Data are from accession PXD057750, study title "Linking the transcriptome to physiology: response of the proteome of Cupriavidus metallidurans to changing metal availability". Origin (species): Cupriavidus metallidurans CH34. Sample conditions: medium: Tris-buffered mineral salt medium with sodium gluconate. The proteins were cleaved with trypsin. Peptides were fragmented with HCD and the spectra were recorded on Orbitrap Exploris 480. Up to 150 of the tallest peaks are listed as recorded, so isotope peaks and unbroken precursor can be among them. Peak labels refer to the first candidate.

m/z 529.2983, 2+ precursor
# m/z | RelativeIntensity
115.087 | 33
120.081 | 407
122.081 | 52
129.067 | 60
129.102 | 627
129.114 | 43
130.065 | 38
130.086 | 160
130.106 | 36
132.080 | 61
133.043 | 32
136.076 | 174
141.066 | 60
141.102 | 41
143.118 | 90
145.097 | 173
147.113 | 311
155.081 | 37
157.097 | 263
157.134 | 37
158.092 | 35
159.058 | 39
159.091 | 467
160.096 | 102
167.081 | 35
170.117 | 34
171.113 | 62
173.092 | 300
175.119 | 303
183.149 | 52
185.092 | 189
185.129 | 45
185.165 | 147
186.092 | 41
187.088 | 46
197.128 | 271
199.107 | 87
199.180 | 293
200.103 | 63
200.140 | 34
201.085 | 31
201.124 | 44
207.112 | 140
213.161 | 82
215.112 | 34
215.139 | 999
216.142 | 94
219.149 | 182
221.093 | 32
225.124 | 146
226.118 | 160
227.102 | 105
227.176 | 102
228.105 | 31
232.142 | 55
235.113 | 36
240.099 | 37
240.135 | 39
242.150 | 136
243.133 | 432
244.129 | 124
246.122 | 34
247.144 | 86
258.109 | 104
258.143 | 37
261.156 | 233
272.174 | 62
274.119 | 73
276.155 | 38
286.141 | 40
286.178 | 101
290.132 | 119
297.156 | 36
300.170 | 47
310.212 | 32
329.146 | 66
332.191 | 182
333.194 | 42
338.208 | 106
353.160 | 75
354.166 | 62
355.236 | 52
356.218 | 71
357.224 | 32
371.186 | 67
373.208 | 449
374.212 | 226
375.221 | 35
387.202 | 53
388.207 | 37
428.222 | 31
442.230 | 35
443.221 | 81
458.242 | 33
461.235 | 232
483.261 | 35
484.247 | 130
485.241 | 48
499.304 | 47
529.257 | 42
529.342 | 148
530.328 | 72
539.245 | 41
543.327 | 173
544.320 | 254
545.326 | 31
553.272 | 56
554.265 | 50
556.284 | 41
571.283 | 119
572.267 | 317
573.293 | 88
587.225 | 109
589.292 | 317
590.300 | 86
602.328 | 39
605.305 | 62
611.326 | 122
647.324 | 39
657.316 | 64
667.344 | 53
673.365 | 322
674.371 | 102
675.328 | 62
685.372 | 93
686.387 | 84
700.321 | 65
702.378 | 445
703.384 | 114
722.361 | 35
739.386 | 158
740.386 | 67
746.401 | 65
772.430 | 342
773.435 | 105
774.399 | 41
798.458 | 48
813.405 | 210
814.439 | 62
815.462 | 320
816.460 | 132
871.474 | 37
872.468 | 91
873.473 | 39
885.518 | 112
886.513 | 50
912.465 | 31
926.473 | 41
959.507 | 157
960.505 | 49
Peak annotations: 147.113 -> y1; 261.156 -> y2; 332.191 -> y3; 461.235 -> y4; 589.292 -> y5; 702.378 -> y6; 815.462 -> y7; 243.133 -> b2; 356.218 -> b3; 129.102 -> y1-H2O; 130.086 -> y1-NH3; 244.129 -> y2-NH3; 443.221 -> y4-H2O; 571.283 -> y5-H2O; 572.267 -> y5-NH3; 225.124 -> b2-H2O; 338.208 -> b3-H2O; 215.139 -> a2; 329.146 -> internal QEA; 355.236 -> internal LLQ; 442.230 -> internal LQEA; 216.142 -> a2 isotope; 333.194 -> y3 isotope; 357.224 -> b3 isotope; 590.300 -> y5 isotope; 703.384 -> y6 isotope; 816.460 -> y7 isotope
Top hit: ELLLQEANK
Match confidence: 99%
Competing matches: n/a
Modifications: none | Calculated monoisotopic mass: 1056.5815 Da | Bond coverage: 7 of 8 | Protein's organism: Cupriavidus metallidurans | Measured neutral mass: 1056.582 Da
Probably mixed in: TAIVEGLAQR, 2+, precursor 529.30. Ions: 173.092 -> b2; 175.119 -> y1; 286.178 -> b3; 374.212 -> y3; 544.320 -> y5; 673.365 -> y6; 772.430 -> y7; 885.518 -> y8